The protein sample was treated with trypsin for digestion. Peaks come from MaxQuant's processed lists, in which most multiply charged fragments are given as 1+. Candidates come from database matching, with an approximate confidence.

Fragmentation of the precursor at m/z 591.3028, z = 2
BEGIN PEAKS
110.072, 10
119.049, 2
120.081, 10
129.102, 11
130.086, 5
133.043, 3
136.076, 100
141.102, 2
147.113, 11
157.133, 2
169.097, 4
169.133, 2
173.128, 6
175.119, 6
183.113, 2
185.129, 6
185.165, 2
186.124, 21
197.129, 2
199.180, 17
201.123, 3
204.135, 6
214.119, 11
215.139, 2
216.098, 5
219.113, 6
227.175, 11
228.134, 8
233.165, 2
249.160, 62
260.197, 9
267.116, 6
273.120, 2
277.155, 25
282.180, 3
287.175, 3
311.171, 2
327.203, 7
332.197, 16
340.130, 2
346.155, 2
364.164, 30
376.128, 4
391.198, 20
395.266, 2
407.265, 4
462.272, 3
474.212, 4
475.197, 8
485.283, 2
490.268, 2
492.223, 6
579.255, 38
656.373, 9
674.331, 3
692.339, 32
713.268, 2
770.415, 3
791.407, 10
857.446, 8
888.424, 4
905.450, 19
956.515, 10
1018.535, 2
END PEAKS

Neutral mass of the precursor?
The value is 1180.591 Da, the product of (m/z − 1.00728) and 2.

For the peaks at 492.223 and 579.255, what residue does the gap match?
Observed difference: 87.032. Matching residue: serine (S). Residue mass: 87.032.

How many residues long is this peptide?
Residue count: 10.

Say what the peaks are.
y1 at 147.11 | y2 at 204.14 | y3 at 364.16 | y4 at 492.22 | y5 at 579.26 | y6 at 692.34 | y7 at 791.41 | y8 at 905.45 | y9 at 1018.54 | b2 at 277.16 | b3 at 391.20 | b4 at 490.27 | y1-H2O at 129.10 | y1-NH3 at 130.09 | y2-H2O at 186.12 | y3-H2O at 346.16 | y4-H2O at 474.21 | y4-NH3 at 475.20 | y6-H2O at 674.33 | y8-NH3 at 888.42 | a2 at 249.16 | a4 at 462.27 | internal-IS-CO at 173.13 | internal-IS-H2O at 183.11 | internal-IS at 201.12 | internal-NV at 214.12 | internal-SQ at 216.10 | internal-LN at 228.13 | internal-LNV at 327.20 | internal-SQC(+57.02) at 376.13 | imm. C(cam) at 133.04 | imm. Y at 136.08

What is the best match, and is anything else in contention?
YLNVISQC(+57.02)GK (high)

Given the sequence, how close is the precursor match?
The error is 0.0 ppm, given a calculated m/z of 591.3028.

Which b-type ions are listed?
b2, b3 and b4.

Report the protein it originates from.
Gamma-tubulin complex component (LOC118263664, A0A9R0F6L6, Spodoptera frugiperda), residues 442 to 451 (other genes whose proteins hold it: 1).